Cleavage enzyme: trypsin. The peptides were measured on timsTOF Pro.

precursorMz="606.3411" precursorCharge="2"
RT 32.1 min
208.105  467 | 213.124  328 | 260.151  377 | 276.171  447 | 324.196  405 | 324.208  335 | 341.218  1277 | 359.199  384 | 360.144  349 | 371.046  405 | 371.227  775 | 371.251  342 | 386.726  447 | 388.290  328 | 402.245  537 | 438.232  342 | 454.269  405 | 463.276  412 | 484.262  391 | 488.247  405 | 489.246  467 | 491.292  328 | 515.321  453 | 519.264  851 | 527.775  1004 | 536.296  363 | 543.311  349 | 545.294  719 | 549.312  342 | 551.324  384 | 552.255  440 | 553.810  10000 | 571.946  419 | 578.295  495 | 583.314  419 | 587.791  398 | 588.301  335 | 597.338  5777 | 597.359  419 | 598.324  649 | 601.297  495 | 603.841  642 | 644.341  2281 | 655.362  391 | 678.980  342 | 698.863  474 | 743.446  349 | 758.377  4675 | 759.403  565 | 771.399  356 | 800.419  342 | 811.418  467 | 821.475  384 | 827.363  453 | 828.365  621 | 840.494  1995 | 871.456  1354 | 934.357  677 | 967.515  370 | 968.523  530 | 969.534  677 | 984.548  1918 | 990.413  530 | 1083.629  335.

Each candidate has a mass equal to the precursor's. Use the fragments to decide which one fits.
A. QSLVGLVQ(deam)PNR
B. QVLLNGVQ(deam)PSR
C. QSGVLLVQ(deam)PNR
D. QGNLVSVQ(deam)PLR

Answer: B (QVLLNGVQ(deam)PSR). Match counts for b and y ions: 1 for A, 8 for B, 2 for C and 1 for D.

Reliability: firm, 98%
Peak identities: 324.20 is b3-NH3 | 341.22 is b3 | 359.20 is y3 | 484.26 is y9-NH3 2+ | 488.25 is y4 | 551.32 is b5-NH3 | 597.34 is parent-H2O 2+ | 644.34 is y6 | 758.38 is y7 | 871.46 is y8 | 967.52 is y9-NH3 | 984.55 is y9 | 1083.63 is y10